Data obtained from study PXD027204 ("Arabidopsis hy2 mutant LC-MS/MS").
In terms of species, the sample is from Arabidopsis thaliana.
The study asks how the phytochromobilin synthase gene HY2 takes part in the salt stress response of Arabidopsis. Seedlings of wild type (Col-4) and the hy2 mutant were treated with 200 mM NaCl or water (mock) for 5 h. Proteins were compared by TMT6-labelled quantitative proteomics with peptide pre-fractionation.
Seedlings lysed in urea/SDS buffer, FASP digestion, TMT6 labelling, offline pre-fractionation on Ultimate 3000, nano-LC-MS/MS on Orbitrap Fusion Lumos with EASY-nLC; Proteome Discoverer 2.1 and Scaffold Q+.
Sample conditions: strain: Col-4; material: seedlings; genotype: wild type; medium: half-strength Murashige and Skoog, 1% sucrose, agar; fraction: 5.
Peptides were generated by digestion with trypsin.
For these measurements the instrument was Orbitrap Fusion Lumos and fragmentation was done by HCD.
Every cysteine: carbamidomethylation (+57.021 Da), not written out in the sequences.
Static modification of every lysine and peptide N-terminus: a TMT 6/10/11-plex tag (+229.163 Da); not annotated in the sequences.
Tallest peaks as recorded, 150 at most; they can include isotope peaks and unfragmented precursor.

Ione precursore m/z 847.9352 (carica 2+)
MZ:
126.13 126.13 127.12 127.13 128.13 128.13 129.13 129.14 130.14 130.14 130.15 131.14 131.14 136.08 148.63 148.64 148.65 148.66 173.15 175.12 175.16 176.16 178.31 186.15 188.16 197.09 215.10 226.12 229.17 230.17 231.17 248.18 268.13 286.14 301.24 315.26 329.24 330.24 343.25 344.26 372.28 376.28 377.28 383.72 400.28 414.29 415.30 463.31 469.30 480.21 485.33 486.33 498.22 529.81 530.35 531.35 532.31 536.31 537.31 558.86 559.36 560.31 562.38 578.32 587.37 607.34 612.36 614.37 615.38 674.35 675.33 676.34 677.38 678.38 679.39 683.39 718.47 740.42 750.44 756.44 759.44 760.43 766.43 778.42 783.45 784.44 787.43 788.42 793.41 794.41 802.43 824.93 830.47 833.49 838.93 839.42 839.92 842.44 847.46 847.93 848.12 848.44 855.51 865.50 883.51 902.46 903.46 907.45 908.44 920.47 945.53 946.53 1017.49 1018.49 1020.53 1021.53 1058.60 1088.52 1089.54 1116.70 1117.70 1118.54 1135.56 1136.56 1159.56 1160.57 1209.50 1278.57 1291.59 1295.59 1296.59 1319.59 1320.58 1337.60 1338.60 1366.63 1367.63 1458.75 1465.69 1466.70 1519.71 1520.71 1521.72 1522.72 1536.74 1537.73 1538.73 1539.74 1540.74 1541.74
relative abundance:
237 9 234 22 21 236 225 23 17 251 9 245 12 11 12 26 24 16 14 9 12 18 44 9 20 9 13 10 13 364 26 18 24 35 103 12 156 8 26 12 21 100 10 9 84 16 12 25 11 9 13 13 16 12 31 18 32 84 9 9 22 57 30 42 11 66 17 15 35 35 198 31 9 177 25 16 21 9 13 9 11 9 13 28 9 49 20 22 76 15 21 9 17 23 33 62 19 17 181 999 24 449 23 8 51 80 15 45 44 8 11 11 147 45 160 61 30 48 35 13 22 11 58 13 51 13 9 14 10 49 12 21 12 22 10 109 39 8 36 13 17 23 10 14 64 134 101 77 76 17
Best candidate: VACN[+0.9840]LNDAACK
Match confidence: 95%
Modifications: deamidation on N4; Monoisotopic mass: 1693.8533 Da; Share of listed intensity explained: 73%; Backbone bonds with an ion: 10 of 10; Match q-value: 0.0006; Order not shown by the fragments: none
Marked peaks:
- 126.13: reporter ion
- 126.13: reporter ion
- 127.12: reporter ion
- 127.13: reporter ion
- 128.13: reporter ion
- 128.13: reporter ion
- 129.13: reporter ion
- 129.14: reporter ion
- 130.14: reporter ion
- 130.14: reporter ion
- 130.15: reporter ion
- 131.14: reporter ion
- 131.14: reporter ion
- 230.17: intact tag
- 231.17: intact tag iso1
- 301.24: a1
- 329.24: b1
- 330.24: b1 iso1
- 372.28: a2
- 376.28: y1
- 377.28: y1 iso1
- 400.28: b2
- 532.31: a3
- 536.31: y2
- 537.31: y2 iso1
- 560.31: b3
- 607.34: y3
- 675.33: b4
- 676.34: b4 iso1
- 678.38: y4
- 679.39: y4 iso1
- 788.42: b5
- 793.41: y5
- 794.41: y5 iso1
- 838.93: prec-18^2+
- 839.42: prec-17^2+
- 839.92: prec-17^2+ iso1
- 847.93: prec^2+
- 848.44: prec^2+ iso1
- 902.46: b6
- 903.46: b6 iso1
- 907.45: y6
- 1017.49: b7
- 1018.49: b7 iso1
- 1020.53: y7
- 1021.53: y7 iso1
- 1088.52: b8
- 1118.54: y8-17
- 1135.56: y8
- 1136.56: y8 iso1
- 1159.56: b9
- 1160.57: b9 iso1
- 1278.57: y9-17
- 1291.59: a10
- 1295.59: y9
- 1296.59: y9 iso1
- 1319.59: b10
- 1320.58: b10 iso1
- 1366.63: y10
- 1367.63: y10 iso1